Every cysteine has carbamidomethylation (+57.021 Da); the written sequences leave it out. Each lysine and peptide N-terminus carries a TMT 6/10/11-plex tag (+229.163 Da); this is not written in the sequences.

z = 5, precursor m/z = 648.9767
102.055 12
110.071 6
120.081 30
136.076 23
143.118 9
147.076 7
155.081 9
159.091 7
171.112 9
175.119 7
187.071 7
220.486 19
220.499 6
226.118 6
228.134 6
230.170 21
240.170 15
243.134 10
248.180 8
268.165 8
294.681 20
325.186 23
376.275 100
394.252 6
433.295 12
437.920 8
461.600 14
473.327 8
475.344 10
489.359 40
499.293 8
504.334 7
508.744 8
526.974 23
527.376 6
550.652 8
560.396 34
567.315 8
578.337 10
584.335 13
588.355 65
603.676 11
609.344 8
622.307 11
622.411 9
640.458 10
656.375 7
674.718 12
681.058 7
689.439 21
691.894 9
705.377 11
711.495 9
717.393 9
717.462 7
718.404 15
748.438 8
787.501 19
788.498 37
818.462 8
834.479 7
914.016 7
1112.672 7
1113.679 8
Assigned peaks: 376.275 is y1 +K, 489.359 is y2 +L, 560.396 is y3 +A, 689.439 is y4 +E, 656.375 is b7++, 437.920 is b7+++, 691.894 is b8++ +A, 461.600 is b8+++, 748.438 is b9++ +L, 499.293 is b9+++, 834.479 is b11++ +TA, 609.344 is b13+++ +TG, 102.055 is imm. E, 110.071 is imm. H, 230.170 is tag ion
Rank 1: KDMLHLDALTATGLTVGENLEALK
Conf.: 90%
Modifications: only the fixed ones
Chemical formula: C135[13C]12H249N32[15N]3O43S
Theoretical neutral mass: 3239.8408 Da
Intensity explained: 33%
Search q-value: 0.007
Protein: Dihydroxy-acid dehydratase (ilvD, A0A6P1ZKK4)
Protein's organism: Oceanidesulfovibrio marinus
Stretches of unproven order: K1-D7, T10-A11, T12-G13, L14-L20

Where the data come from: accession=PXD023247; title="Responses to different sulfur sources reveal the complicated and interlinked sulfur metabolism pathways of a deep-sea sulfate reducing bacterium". Species sampled: Oceanidesulfovibrio marinus. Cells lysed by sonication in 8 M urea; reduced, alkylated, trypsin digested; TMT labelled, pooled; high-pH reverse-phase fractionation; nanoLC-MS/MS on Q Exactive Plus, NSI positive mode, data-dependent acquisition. Experimental condition: run type: fraction series; strain: CS1; material: cells. The proteins were cleaved with trypsin. For these measurements the instrument was Q Exactive Plus and fragmentation was done by HCD.